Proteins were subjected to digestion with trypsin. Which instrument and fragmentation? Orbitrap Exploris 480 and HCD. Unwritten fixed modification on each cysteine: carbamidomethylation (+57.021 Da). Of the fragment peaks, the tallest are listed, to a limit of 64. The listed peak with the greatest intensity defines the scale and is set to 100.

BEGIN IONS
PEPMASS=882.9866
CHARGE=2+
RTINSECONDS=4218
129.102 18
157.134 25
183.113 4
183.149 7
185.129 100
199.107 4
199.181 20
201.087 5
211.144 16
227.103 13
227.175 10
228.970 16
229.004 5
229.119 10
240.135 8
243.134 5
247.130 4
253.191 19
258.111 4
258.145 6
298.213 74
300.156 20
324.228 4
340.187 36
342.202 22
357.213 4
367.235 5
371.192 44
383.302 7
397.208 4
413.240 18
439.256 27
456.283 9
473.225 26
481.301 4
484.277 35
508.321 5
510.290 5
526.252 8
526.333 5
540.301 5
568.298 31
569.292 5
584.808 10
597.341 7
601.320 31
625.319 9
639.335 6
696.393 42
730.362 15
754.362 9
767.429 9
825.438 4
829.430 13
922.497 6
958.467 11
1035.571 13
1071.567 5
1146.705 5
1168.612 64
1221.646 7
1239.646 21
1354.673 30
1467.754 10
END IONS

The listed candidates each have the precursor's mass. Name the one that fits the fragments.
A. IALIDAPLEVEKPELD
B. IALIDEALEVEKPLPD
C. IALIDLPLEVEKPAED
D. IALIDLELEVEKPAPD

IALIDAPLEVEKPELD, choice A.

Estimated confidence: secure
Matched peaks:
- 157.134: a2
- 183.149: internal PL-CO
- 185.129: b2
- 199.107: internal PE-CO
- 199.181: internal LI-CO
- 211.144: internal PL
- 227.103: internal PE
- 227.175: internal LI
- 229.119: y2-H2O
- 240.135: internal EK-H2O
- 243.134: internal LE
- 247.130: y2
- 258.145: internal EK
- 298.213: b3
- 300.156: internal IDA
- 340.187: internal PLE
- 342.202: internal LID
- 357.213: internal VEK
- 397.208: internal IDAP
- 413.240: internal ALID
- 439.256: internal PLEV
- 473.225: y4
- 568.298: internal PLEVE
- 584.808: y10++
- 601.320: y5
- 696.393: internal PLEVEK
- 730.362: y6
- 829.430: y7
- 958.467: y8
- 1071.567: y9
- 1168.612: y10
- 1221.646: y11-H2O
- 1239.646: y11
- 1354.673: y12
- 1467.754: y13